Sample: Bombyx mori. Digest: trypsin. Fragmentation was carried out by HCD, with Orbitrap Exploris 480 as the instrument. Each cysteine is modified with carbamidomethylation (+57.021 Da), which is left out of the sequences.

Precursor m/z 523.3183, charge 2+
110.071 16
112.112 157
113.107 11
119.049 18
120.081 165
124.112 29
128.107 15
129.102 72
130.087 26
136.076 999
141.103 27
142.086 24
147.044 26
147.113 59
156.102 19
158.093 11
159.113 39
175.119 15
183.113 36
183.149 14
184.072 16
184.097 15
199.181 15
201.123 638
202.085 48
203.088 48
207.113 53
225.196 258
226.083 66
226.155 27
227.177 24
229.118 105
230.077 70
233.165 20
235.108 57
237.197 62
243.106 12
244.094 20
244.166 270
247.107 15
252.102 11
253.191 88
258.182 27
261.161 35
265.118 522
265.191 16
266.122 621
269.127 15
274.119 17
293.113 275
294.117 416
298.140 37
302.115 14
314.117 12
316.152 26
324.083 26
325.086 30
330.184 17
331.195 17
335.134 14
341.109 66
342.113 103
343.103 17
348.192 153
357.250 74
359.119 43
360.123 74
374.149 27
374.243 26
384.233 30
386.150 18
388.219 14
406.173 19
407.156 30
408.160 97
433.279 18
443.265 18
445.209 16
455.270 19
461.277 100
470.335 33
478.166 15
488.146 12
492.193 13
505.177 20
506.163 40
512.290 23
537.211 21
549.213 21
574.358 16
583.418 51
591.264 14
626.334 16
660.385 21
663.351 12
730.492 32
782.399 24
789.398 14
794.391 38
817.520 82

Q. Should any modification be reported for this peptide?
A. No modifications to list.

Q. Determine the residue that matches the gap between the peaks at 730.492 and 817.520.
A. Delta = 87.028; match: serine (S) (residue mass 87.032).

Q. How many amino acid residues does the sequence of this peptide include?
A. It has 9 residues.

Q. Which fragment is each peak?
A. Imm-F at 120.08, y1-H2O at 129.10, y1-NH3 at 130.09, y1 at 147.11, a2 at 201.12, y2-H2O at 226.16, b2 at 229.12, y2 at 244.17, b3-H2O at 298.14, b3 at 316.15, internal-LSF-H2O at 330.18, internal-LSF at 348.19, y3 at 357.25, internal-FII at 374.24, b4-H2O at 445.21, internal-LSFI at 461.28, y4 at 470.34, y5 at 583.42, y6 at 730.49, y7 at 817.52

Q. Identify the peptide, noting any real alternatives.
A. DLSFIILPK
Conf.: almost certain, 99%